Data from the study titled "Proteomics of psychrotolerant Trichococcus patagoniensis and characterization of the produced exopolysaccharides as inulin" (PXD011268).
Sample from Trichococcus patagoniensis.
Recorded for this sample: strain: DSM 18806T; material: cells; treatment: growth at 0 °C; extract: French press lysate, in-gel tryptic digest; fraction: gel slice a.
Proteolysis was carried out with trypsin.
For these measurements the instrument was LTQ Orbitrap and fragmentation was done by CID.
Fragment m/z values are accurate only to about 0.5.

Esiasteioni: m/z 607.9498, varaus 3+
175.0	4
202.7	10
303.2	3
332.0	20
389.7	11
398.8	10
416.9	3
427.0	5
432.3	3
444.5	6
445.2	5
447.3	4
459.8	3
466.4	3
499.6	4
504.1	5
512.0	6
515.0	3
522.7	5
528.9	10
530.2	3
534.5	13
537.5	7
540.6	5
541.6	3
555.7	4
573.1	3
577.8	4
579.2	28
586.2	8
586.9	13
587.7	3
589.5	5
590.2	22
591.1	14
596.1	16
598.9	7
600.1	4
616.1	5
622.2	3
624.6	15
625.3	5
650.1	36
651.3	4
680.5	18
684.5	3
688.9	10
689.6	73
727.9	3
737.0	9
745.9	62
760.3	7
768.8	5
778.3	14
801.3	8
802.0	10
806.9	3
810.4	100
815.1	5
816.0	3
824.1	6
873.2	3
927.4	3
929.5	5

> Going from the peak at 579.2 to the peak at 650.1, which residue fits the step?
Peak-to-peak difference 70.9; matches alanine (A), residue mass 71.0.

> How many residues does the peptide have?
15 amino acid residues.

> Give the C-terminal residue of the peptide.
Residue: arginine (R).

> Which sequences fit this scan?
- SDEIEKINDQAM[Oxidation]EQR [99%]

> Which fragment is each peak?
332.0 -> b3; 389.7 -> y6++; 427.0 -> b4-H2O; 445.2 -> b4; 504.1 -> y8++; 522.7 -> b9++; 579.2 -> y4; 586.9 -> b10++; 622.2 -> b11++; 624.6 -> y10++; 650.1 -> y5; 651.3 -> y5 isotope; 689.6 -> y11++; 737.0 -> y12-H2O++; 745.9 -> y12++; 778.3 -> y6; 810.4 -> y13++

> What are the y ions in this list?
y4, y5, y6, y8, y10, y11, y12 and y13.

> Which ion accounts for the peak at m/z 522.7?
Assignment for m/z 522.7: b9++, i.e. the first 9 residues (SDEIEKIND), charge 2+.

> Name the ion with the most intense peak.
m/z 810.4 represents y13++, namely the last 13 residues (EIEKINDQAMEQR), charge 2+.

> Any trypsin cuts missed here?
1; cleavage was missed after K6.